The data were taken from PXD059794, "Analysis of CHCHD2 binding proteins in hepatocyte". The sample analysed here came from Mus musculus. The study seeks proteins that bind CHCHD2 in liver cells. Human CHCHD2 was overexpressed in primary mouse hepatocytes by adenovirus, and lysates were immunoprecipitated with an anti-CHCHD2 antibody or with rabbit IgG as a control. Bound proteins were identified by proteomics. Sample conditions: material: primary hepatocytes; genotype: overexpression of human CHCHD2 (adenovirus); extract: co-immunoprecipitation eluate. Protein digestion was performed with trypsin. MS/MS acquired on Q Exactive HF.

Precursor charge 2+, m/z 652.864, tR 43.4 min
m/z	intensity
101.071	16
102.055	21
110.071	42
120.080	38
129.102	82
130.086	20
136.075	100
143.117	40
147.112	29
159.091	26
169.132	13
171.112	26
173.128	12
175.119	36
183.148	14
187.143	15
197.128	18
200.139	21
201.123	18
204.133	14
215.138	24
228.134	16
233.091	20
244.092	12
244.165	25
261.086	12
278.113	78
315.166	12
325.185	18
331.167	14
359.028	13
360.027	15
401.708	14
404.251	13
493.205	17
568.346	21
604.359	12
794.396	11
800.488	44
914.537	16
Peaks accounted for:
  147.112 y1+
  204.133 y2+
  404.251 y4+
  604.359 y6+
  800.488 y8+
  914.537 y9+
  278.113 b2+
  129.102 y1-H2O+
  130.086 y1-NH3+
  261.086 b2-NH3+
  325.185 int. INP
  136.075 immonium Y
Likeliest peptide: YNINPVSLTVGK - 99%
Modifications: none
Chemical formula: C59H97N15O18
Calculated monoisotopic mass: 1303.7136 Da
Cleavages seen: 7 of 11
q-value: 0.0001
From protein: Alpha-aminoadipic semialdehyde synthase, mitochondrial (Aass, Q99K67)
Position in protein: 524-535